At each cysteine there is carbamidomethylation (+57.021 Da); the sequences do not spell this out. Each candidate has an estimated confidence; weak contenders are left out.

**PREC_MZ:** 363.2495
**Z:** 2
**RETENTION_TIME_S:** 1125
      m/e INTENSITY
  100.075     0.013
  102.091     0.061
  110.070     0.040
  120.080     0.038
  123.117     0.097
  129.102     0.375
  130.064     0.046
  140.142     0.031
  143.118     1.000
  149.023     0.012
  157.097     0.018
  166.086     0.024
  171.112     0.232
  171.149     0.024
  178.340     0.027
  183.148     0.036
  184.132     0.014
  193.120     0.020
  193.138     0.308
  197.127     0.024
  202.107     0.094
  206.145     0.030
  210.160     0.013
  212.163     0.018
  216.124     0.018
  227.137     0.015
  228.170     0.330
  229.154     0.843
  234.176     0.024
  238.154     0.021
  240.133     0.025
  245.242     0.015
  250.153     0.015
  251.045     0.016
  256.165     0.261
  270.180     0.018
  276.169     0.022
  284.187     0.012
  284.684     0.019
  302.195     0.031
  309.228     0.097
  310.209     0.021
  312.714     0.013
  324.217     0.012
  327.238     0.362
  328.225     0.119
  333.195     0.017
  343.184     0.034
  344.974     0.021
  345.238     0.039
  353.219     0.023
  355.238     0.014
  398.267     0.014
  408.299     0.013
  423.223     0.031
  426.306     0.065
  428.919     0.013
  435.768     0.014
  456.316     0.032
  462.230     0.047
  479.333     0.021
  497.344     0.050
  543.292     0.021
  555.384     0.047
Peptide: AVVKVPL - 0.90
Molecular formula: C35H64N8O8
Calculated mass: 724.4847 Da
Precursor mass error: -0.4 ppm
Explained intensity: 58%
Bonds covered: 4 of 6
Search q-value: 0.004
Organism: Homo sapiens
Neutral mass: 724.484 Da
Termini: one end was not made by the enzyme
Peak annotations: 143.118: a2, 229.154: y2, 327.238: int VVK, 228.170: int VK, 171.112: b2, 328.225: y3, 426.306: int VVKV, 497.344: b5, 555.384: y5, 456.316: y4, 197.127: int VP, 479.333: b5-H2O, 310.209: y3-H2O, 270.180: b3

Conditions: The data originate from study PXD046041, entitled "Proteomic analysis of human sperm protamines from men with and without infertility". Sample source (organism): Homo sapiens. The sample: material: sperm; extract: acid-extracted protamines, gel bands of protamine 1 and 2. Protease: chymotrypsin. For these measurements the instrument was Orbitrap Fusion Lumos.